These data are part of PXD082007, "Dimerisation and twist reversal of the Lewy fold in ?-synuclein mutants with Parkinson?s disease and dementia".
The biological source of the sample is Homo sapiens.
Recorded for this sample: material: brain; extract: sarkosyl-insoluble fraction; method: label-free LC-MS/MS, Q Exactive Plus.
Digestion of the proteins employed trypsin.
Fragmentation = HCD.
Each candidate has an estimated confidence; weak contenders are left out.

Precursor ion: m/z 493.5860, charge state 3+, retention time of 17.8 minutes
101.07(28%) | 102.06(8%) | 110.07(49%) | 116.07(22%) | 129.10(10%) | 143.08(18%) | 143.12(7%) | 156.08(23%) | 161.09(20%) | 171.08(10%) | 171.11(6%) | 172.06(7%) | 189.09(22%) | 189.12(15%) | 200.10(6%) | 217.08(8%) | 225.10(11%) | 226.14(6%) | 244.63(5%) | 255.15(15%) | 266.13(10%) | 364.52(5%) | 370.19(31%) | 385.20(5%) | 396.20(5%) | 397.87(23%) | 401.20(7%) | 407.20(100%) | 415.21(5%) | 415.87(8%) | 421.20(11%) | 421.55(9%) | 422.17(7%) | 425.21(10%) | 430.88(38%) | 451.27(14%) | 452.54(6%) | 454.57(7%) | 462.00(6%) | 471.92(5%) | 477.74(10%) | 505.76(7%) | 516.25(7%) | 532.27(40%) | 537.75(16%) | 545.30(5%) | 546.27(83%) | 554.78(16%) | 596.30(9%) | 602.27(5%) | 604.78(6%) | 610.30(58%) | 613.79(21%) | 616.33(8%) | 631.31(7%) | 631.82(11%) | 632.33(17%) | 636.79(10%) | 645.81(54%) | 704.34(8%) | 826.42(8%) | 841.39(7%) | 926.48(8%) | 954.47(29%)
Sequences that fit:
1. RGSNTTSHLHQAVA: high, 99%
Formula: C60H99N23O21 | Cleavages seen: 8 of 13 | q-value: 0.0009 | Source protein: Cytochrome b-c1 complex subunit 2, mitochondrial (UQCRC2, P22695) | Species: Homo sapiens | Precursor neutral mass: 1477.736 Da | Cleavage: one end was not made by the enzyme | Order not shown by the fragments: R1-N4, T6-S7, V13-A14
Interpreted peaks: 101.07: imm(Q); 110.07: imm(H); 171.11: y2-H2O+; 189.12: y2+; 415.21: b4+; 421.20: b8++; 477.74: b9++; 516.25: b5+; 537.75: b10-NH3++; 546.27: b10++; 610.30: b11++; 645.81: b12++; 704.34: b7+; 841.39: b8+; 926.48: a9+; 954.47: b9+